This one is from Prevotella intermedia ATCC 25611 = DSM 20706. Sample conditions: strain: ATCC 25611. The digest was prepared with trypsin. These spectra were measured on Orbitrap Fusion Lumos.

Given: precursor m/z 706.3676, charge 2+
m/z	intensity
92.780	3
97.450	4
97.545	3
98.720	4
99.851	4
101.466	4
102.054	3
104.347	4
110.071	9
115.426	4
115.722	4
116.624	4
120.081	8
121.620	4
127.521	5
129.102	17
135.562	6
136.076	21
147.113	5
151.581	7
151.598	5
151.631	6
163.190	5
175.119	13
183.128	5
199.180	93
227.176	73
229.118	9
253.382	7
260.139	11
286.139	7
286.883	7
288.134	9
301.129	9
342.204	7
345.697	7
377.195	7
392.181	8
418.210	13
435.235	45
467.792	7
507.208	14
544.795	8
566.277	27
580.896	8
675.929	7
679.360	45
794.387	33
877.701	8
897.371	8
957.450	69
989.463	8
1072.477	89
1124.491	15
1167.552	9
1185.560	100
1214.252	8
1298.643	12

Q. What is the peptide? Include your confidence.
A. LLLDYDLMPYR
Match confidence: 0.99

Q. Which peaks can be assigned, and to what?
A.
175.12,y1 +R
435.24,y3 +PY
566.28,y4 +M
679.36,y5 +L
794.39,y6 +D
957.45,y7 +Y
1072.48,y8 +D
1185.56,y9 +L
1298.64,y10 +L
227.18,b2 +LL
418.21,y3-NH3
1167.55,y9-H2O
199.18,a2
229.12,internal LD
342.20,internal LLD
392.18,internal LDY
507.21,internal LDYD
136.08,immonium Y

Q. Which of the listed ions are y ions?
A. y1, y3, y4, y5, y6, y7, y8, y9 and y10.